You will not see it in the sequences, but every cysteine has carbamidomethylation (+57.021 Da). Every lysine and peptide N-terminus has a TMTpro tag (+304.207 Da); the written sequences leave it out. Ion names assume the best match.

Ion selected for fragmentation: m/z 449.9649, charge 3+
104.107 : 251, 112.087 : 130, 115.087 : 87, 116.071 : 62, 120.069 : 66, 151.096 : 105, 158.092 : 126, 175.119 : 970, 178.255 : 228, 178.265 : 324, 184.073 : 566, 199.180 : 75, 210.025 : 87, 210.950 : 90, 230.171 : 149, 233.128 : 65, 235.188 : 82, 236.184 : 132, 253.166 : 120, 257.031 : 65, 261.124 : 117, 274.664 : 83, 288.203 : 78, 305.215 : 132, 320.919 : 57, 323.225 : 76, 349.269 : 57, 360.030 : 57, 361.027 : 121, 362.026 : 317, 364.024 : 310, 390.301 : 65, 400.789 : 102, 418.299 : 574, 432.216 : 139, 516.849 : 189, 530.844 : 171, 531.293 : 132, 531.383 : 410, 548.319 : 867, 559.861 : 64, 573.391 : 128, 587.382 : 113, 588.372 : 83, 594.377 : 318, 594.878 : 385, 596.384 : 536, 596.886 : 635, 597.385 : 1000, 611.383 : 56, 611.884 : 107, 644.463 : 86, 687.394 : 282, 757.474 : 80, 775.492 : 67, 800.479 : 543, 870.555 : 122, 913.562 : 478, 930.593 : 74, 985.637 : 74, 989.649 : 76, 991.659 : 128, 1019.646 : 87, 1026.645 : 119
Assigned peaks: y1 +R 175.119 | y2 +L 288.203 | y4 +PY 548.319 | y4^2+ 274.664 | y7 +IIR 930.593 | b1 +L 418.299 | b2 +I 531.383 | b3 +I 644.463 | b4^2+ +R 400.789 | b6^2+ +PY 530.844 | b7^2+ +L 587.382 | y1-17 158.092 | y4-17 531.293 | y5-17 687.394 | y6-17 800.479 | y7-17 913.562 | a1 390.301 | imm R-17 112.087 | whole tag 305.215
Possible sequences:
  LIIRPYLR | 99%
Modified residues: only the fixed ones
Formula: C58[13C]7H111N15[15N]2O13
Calculated monoisotopic mass: 1346.8723 Da
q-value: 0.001
Measured neutral mass: 1346.873 Da
Order not fixed by the main ion series: P5-Y6

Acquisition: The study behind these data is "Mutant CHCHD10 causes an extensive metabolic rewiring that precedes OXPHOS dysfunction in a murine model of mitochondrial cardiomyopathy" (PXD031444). Derived from Mus musculus. Experimental condition: material: heart. The digest was prepared with trypsin. The instrument in this experiment was Orbitrap Fusion Lumos; ions were fragmented by HCD.